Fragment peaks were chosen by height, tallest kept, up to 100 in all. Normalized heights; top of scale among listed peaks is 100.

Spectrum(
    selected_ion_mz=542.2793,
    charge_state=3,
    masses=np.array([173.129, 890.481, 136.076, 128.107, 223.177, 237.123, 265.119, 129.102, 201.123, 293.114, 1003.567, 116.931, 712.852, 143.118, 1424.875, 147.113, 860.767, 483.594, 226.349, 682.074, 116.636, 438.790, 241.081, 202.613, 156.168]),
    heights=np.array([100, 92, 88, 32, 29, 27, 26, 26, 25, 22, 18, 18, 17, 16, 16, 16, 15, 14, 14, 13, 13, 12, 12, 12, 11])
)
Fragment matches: 129.102 y1-H2O | 136.076 imm Y | 147.113 y1 | 173.129 a2 | 201.123 b2 | 237.123 internal TY-CO | 265.119 internal TY | 293.114 internal YE | 712.852 y12++ | 890.481 y8 | 1003.567 y9
Candidate: VTYEEIGGMKEQIK [strong]
Explained intensity: 67%
Bonds covered: 4 of 13
Protein's organism: Nitrososphaera viennensis

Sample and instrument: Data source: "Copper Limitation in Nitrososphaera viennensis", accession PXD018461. The sample was prepared from Nitrososphaera viennensis EN76. Recorded for this sample: strain: EN76; material: cells; treatment: copper limitation (TETA chelator); time: 13 days; extract: TRIzol protein extract. Protease for the digest: trypsin. Run on Q Exactive Plus. Charge deconvolution was applied to those fragments whose charge was readable.